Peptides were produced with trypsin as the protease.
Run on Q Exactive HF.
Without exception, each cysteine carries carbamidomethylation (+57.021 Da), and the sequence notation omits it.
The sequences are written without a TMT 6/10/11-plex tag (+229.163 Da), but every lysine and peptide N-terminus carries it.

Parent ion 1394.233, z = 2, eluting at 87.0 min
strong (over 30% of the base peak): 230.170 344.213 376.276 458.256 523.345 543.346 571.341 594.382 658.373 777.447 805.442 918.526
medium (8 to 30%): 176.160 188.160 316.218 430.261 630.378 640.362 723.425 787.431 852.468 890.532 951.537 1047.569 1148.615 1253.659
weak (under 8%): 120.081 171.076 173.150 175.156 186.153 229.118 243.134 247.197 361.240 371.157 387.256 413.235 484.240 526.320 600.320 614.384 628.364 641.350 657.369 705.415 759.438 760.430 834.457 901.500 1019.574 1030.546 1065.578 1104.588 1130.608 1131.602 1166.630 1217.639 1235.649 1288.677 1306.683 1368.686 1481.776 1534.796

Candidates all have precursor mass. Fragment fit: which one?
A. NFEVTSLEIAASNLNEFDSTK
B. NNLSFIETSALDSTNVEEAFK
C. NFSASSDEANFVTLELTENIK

It is B, NNLSFIETSALDSTNVEEAFK. Per candidate, the matched b and y ions number 2 for A, 22 for B and 2 for C.

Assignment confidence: 99%
Identified fragments: immonium F 120.081, internal-LD 229.118, whole tag 230.170, internal-IE 243.134, a(1) 316.218, b(1) 344.213, y(1) 376.276, a(2) 430.261, b(2) 458.256, y(2) 523.345, a(3) 543.346, b(3) 571.341, y(3) 594.382, a(4) 630.378, b(4)-H2O 640.362, b(4)-NH3 641.350, b(4) 658.373, y(4)-H2O 705.415, y(4) 723.425, a(5) 777.447, b(5)-H2O 787.431, b(5) 805.442, y(5)-H2O 834.457, y(5) 852.468, a(6) 890.532, b(6)-NH3 901.500, b(6) 918.526, y(6) 951.537, a(7) 1019.574, b(7)-NH3 1030.546, b(7) 1047.569, y(7) 1065.578, b(8)-H2O 1130.608, b(8)-H2O iso1 1131.602, b(8) 1148.615, y(8) 1166.630, b(9)-H2O 1217.639, b(9) 1235.649, y(9) 1253.659, b(10)-H2O 1288.677, b(10) 1306.683, y(10) 1368.686, y(11) 1481.776, b(12) 1534.796